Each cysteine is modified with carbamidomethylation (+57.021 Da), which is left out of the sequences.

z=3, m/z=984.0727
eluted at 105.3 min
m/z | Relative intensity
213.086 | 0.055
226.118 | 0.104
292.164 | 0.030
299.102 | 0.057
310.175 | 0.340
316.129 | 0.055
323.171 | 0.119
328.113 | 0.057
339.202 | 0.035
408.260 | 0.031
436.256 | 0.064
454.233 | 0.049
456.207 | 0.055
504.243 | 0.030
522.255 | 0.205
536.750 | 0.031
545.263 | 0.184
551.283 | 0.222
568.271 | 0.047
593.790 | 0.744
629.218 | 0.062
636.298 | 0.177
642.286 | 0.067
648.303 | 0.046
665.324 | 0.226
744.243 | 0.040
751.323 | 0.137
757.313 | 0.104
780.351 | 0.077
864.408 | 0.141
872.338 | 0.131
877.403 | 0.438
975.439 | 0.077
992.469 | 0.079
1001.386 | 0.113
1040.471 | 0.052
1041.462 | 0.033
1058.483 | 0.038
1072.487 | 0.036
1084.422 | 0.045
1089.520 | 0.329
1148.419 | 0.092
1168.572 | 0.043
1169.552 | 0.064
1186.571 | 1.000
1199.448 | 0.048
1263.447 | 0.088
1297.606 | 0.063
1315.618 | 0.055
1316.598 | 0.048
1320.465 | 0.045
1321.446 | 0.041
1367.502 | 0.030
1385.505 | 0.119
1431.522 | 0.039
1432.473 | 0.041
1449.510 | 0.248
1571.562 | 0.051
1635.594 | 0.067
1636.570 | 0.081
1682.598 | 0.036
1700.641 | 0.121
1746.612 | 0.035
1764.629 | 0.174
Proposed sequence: KPDDWDDEM[+15.9949]DGEWEPPQIDNPDYK
Certainty: secure
PTMs: oxidation on M9
Formula: C128H176N30O49S
Theoretical neutral mass: 2949.1923 Da
Explained intensity: 85%
Bonds covered: 18 of 23
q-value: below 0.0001
Explained peaks:
- int(PD), 213.086
- int(PQ), 226.118
- y2-H2O, 292.164
- y2, 310.175
- int(EW), 316.129
- b3-H2O, 323.171
- int(PDD), 328.113
- int(PQI), 339.202
- int(PPQI), 436.256
- b4, 456.207
- y4-H2O, 504.243
- y4, 522.255
- y9-NH3 2+, 536.750
- y9 2+, 545.263
- int(PPQID), 551.283
- int(PQIDN), 568.271
- y10 2+, 593.790
- int(PDDWD), 629.218
- y5, 636.298
- b5, 642.286
- int(PPQIDN), 665.324
- int(PDDWDD), 744.243
- y6, 751.323
- b6, 757.313
- y7, 864.408
- b7, 872.338
- y8-NH3, 975.439
- y8, 992.469
- b8, 1001.386
- y9-NH3, 1072.487
- b9-CH4SO, 1084.422
- y9, 1089.520
- b9, 1148.419
- y10-H2O, 1168.572
- y10-NH3, 1169.552
- y10, 1186.571
- b10-CH4SO, 1199.448
- b10, 1263.447
- y11-H2O, 1297.606
- y11, 1315.618
- b11, 1320.465
- b12-CH4SO, 1385.505
- b12-NH3, 1432.473
- b12, 1449.510
- b13, 1635.594
- b14-CH4SO, 1700.641
- b14-H2O, 1746.612
- b14, 1764.629

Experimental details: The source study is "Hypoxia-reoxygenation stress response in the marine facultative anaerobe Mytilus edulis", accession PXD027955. This one is from Mytilus edulis. Conditions of this sample: material: digestive gland mitochondria; extract: phosphoprotein enrichment; treatment: hypoxia-reoxygenation (10 min anoxia, 15 min reoxygenation). Enzymatic digestion was performed using trypsin. Instrument = Q Exactive.